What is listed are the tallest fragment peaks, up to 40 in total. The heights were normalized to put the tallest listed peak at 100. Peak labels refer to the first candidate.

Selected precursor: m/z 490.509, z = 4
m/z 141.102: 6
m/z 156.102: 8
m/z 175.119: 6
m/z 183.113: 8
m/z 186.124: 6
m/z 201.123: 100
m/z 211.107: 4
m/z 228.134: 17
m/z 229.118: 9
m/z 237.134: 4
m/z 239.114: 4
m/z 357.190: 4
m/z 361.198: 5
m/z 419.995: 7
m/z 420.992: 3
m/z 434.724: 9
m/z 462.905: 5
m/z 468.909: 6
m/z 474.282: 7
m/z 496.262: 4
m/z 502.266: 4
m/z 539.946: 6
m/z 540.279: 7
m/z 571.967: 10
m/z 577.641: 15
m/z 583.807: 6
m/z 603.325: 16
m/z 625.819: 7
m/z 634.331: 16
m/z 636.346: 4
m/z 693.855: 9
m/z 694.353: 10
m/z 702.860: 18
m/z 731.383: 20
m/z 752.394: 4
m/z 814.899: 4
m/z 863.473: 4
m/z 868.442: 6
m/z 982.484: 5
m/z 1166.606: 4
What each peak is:
175.119	y1 +R
361.198	y2 +W
474.282	y3 +I
603.325	y4 +E
731.383	y5 +Q
868.442	y6 +H
434.724	y6++
982.484	y7 +N
1166.606	y9 +AI
583.807	y9++
634.331	y10++ +T
702.860	y11++ +H
468.909	y11+++
752.394	y12++ +V
539.946	y13+++ +N
577.641	y14+++ +L
229.118	b2 +DI
357.190	y5-H2O++
625.819	y10-NH3++
693.855	y11-H2O++
694.353	y11-NH3++
211.107	b2-H2O
201.123	a2
228.134	LN internal
237.134	VH internal
239.114	HT internal
540.279	y13+++ M+1
First choice: DILNVHTAINHQEIWR [very strong, 99%]
Theoretical neutral mass: 1958.0122 Da | Backbone bonds with an ion: 13 of 15 | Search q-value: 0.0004 | From protein: 2-isopropylmalate synthase (leuA, Q8X9Z8) | Protein positions: 253-268 | Species: Escherichia coli | Neutral mass: 1958.007 Da

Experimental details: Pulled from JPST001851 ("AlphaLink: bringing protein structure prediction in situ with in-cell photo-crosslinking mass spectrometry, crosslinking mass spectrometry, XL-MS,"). The sample material stems from Escherichia coli. Sample conditions: run type: fraction series; strain: K12; material: cells; treatment: photo-leucine labelling and in-cell UV crosslinking; dose: 0.75 mM photo-leucine; time: 22 h growth; medium: M9 minimal medium with 0.2% glucose; extract: membrane fraction, crosslinked peptides enriched by SCX and SEC; fraction: SCX20_SEC10. Proteolysis: trypsin. Instrument | Orbitrap Fusion Lumos.